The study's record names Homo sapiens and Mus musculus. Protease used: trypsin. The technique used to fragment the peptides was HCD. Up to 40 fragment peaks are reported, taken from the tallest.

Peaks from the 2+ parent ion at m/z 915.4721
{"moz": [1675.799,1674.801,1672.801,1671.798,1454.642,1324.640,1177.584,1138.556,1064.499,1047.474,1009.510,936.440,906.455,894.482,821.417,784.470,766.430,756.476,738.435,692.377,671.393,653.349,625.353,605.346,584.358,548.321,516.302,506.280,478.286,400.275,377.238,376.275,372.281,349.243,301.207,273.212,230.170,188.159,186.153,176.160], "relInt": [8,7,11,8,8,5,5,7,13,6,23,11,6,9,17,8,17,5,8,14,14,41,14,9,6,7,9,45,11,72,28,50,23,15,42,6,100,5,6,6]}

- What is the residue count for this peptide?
  A total of 12 residues.

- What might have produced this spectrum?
  [+229.1629]-FEFIQDESGGDK[+229.1629], 0.99

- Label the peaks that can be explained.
  whole tag: 230.17
y1: 376.28
b2: 506.28
b3: 653.35
b1: 377.24
b6: 1009.51
y6: 821.42
b4: 766.43
a1: 349.24
a3: 625.35
y5: 692.38
y8: 1064.50
a2: 478.29
y7: 936.44
y4: 605.35
b5: 894.48
a4: 738.44
b11: 1454.64
y3: 548.32
b7: 1138.56
y8-NH3: 1047.47
precursor-H2O²⁺: 906.46
y10: 1324.64
y9: 1177.58

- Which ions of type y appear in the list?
  y1, y3, y4, y5, y6, y7, y8, y9 and y10.

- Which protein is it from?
  Lactadherin (Mfge8, P21956, Mus musculus), residues 247 to 258 (shared; other genes: 1).